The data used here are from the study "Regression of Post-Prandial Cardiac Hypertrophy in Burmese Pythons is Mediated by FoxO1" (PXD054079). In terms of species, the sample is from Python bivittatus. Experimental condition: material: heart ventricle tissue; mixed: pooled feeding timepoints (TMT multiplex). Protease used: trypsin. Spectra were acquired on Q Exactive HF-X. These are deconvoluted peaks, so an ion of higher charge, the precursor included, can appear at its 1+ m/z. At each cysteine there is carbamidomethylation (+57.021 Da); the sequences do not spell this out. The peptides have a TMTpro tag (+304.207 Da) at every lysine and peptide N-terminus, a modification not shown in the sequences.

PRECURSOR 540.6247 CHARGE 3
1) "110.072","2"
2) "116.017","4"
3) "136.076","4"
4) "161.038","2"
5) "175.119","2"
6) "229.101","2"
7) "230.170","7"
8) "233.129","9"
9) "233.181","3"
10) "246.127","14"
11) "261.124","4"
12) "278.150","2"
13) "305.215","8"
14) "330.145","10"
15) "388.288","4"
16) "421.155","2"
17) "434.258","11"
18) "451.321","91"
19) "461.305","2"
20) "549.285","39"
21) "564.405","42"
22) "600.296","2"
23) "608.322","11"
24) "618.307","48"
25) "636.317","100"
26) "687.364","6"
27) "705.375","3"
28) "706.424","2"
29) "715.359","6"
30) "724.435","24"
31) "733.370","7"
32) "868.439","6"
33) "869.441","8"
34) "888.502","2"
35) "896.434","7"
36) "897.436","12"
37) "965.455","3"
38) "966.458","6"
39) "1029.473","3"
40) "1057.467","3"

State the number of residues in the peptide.
Number of residues: 8.

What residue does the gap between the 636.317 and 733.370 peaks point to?
Taking the difference yields 97.053, in agreement with proline (P), residue mass 97.053.

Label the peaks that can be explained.
y1+ +K: 451.321
y2+ +I: 564.405
y3+ +C: 724.435
b1+ +E: 434.258
b2+ +D: 549.285
b3+ +S: 636.317
b4+ +P: 733.370
b5+ +Y: 896.434
y3-H2O+: 706.424
b3-H2O+: 618.307
b4-H2O+: 715.359
a3+: 608.322
a4+: 705.375
a5+: 868.439
int(PY-CO): 233.129
int(PY): 261.124
int(PYC): 421.155
imm(Y): 136.076
intact tag: 305.215

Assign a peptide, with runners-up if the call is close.
EDSPYCIK
Match confidence: 0.99
Other contenders: n/a